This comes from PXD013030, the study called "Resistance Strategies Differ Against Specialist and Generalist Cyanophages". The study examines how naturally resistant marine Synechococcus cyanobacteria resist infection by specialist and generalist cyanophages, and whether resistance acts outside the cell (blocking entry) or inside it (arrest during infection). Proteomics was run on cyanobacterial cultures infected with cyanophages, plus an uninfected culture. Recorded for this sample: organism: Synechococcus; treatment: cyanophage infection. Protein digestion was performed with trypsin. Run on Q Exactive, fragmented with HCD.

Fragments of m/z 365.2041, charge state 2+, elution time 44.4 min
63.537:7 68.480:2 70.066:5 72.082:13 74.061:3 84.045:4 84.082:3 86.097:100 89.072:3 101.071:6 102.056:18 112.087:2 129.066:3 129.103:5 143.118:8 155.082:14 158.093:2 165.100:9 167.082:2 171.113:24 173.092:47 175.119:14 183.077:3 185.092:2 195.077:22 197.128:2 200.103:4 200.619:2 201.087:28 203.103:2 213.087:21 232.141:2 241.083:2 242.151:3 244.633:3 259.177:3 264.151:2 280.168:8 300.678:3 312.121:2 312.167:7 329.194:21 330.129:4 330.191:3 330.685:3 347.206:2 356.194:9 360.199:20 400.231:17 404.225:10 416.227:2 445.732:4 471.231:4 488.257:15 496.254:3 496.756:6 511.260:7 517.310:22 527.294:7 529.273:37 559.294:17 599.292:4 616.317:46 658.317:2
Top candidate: LGAQGQR [0.99]
Modified residues: none | Calculated monoisotopic mass: 728.3929 Da | Precursor error: +1.0 ppm | Matched intensity: 40% | Cleavages seen: 5 of 6 | Measured neutral mass: 728.394 Da | Order taken from the database: G5-Q6
Peak labels: {"175.119": "y1", "360.199": "y3", "488.257": "y4", "244.633": "y4²⁺", "559.294": "y5", "616.317": "y6", "171.113": "b2", "242.151": "b3", "158.093": "y1-NH3", "471.231": "y4-NH3", "599.292": "y6-NH3", "143.118": "a2", "84.045": "imm. Q-NH3", "86.097": "imm. L/I", "101.071": "imm. Q", "112.087": "imm. R-NH3"}
Looks chimeric with: AEEAPGR (2+, m/z 365.18): b2 201.087, y2 232.141, y3 329.194, b3 330.129, y4 400.231, y5 529.273, y6 658.317